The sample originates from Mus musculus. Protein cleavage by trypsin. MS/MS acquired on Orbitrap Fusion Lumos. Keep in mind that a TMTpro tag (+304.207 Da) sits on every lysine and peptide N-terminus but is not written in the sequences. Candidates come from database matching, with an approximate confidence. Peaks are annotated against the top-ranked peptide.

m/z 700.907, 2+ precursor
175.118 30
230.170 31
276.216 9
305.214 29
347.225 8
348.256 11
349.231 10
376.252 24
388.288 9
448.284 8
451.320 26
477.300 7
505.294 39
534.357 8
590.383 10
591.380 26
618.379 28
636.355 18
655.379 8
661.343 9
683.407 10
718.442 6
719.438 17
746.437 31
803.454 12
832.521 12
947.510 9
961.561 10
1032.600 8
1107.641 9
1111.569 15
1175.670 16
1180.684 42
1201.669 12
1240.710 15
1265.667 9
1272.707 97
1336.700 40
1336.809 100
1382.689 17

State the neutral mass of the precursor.
1399.799 Da, found by subtracting 1.00728 from the m/z and multiplying the difference by 2.

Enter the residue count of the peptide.
The peptide has 7 residues.

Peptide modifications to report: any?
Yes. Modification list: oxidation on M6.

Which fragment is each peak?
305.214 → intact tag
348.256 → a1
376.252 → b1
451.320 → y1
477.300 → a2
505.294 → b2
534.357 → y2-CH4SO
590.383 → a3
591.380 → y3-CH4SO
618.379 → b3
655.379 → y3
718.442 → a4
719.438 → y4-CH4SO
746.437 → b4
803.454 → b5
832.521 → y5-CH4SO
961.561 → y6-CH4SO

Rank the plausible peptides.
AEIQGM[+15.9949]K 99%